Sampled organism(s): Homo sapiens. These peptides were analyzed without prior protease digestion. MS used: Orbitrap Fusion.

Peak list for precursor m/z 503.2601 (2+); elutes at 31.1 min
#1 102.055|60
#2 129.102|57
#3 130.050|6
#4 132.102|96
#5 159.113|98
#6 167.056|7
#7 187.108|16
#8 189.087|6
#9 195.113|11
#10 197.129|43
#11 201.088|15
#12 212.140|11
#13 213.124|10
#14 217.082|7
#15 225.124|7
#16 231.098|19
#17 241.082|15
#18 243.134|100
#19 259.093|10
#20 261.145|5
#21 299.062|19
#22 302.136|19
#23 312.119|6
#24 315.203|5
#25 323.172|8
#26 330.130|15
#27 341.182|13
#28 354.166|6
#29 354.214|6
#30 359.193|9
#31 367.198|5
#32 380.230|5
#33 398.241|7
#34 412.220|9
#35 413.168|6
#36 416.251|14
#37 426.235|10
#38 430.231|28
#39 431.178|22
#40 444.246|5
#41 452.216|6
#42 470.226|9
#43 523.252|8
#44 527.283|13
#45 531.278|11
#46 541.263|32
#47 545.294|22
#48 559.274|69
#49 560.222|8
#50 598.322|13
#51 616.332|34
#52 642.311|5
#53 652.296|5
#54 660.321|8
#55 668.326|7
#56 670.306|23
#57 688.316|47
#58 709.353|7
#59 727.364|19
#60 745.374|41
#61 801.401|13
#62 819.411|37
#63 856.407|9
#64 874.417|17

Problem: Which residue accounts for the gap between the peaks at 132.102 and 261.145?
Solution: Delta = 129.043; match: glutamate (E) (residue mass 129.043).

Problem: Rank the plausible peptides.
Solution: SVKTEAEEL (0.99)

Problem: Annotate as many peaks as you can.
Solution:
mz,ion
243.13,y2-H2O+
159.11,a2+
132.10,y1+
102.06,imm E
745.37,b7+
819.41,y7+
616.33,b6+
430.23,int. KTEA
431.18,int. TEAE
545.29,b5+
302.14,int. TEA
727.36,b7-H2O+
231.10,int. TE
874.42,b8+
187.11,b2+
241.08,int. EE-H2O
201.09,int. EA
330.13,int. EAE
416.25,b4+
341.18,int. KTE-H2O
598.32,b6-H2O+
527.28,b5-H2O+
801.40,y7-H2O+
259.09,int. EE
359.19,int. KTE
856.41,b8-H2O+
398.24,b4-H2O+
312.12,int. EAE-H2O
261.15,y2+
315.20,b3+